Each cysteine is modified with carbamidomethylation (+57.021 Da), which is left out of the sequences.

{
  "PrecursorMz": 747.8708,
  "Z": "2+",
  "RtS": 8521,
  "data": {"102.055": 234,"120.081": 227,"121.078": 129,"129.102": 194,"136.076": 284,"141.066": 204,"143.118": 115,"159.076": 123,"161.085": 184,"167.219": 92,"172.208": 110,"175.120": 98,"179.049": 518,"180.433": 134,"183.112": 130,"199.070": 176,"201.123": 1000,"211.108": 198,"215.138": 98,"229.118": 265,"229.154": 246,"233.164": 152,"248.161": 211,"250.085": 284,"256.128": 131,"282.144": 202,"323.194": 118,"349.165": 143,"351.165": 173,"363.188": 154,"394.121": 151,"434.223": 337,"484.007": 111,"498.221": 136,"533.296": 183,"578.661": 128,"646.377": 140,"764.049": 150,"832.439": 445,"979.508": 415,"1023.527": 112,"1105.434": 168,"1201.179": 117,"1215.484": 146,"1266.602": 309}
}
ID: EVASEFGELVADTK, 99%
Modifications: none | Elemental formula: C65H103N15O25 | Precursor error: +1.4 ppm | Explained intensity: 53% | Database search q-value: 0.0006 | Protein: Nucleotidyl transferase domain-containing protein (LOC112285935, A9RGJ6) | Residues: 161-174 | Protein's organism: Physcomitrium patens | Neutral mass: 1493.727 Da | Order not fixed by the main ion series: E1-V2, A3-E5, G7-E8, T13-K14
Annotation: 248.161: y2, 363.188: y3, 434.223: y4, 533.296: y5, 646.377: y6, 832.439: y8, 979.508: y9, 1266.602: y12, 229.118: b2, 129.102: y1-H2O, 211.108: b2-H2O, 282.144: b3-H2O, 498.221: b5-H2O, 102.055: a1, 201.123: a2, 141.066: internal AS-H2O, 159.076: internal AS, 120.081: imm. F

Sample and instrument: This sample is of Physcomitrium patens origin. The study asks how loss of the plastid/mitochondrial glutathione reductase GR1 affects the moss proteome and redox balance. Wild-type background (redox sensor line) and gr1 knockout protonema were metabolically labelled with 15N and mixed, under low light or after 1 h of high light, with one label swap per light condition. Sample conditions: material: protonema; treatment: low light; mixed genotypes: wild type background (plastid roGFP2 sensor line) and gr1 knockout. Proteins were proteolysed with trypsin. The mass spectrometer used was Q Exactive, with HCD as the fragmentation method.